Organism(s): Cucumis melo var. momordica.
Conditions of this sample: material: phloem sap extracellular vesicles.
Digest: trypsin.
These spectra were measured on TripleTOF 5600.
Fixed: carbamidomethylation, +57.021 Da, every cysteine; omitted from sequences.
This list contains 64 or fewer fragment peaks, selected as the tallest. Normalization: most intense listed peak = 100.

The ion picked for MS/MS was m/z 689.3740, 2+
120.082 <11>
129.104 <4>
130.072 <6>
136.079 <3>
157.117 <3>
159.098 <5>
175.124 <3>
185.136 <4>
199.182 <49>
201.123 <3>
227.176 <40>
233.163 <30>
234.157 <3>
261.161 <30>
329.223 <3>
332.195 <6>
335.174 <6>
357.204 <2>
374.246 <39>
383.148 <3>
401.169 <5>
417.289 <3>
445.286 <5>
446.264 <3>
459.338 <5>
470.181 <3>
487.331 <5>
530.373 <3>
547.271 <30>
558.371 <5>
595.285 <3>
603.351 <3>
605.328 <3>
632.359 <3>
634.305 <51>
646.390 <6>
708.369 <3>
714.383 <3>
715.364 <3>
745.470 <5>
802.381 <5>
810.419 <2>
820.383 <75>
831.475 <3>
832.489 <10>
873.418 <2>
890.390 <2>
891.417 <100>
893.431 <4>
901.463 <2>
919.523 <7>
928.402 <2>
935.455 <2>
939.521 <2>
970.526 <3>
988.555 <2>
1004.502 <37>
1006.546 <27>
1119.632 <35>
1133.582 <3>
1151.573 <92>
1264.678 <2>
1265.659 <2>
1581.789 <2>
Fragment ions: 120.082: F immonium; 199.182: a2; 227.176: b2; 233.163: int(IF-CO); 261.161: int(IF); 332.195: int(FIA); 374.246: b3; 401.169: int(SPDT); 487.331: b4; 530.373: a5; 547.271: y5; 558.371: b5; 634.305: y6; 802.381: y7-H2O; 820.383: y7; 831.475: b7; 873.418: y8-H2O; 891.417: y8; 1004.502: y9; 1133.582: y10-H2O; 1151.573: y10; 1264.678: y11
ID: IIFIAWSPDTSK - 0.99
Mods: none
Elemental formula: C66H100N14O18
Monoisotopic mass: 1376.7340 Da
Precursor error: -0.4 ppm
Matched intensity: 76%
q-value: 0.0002
Species: Cucumis melo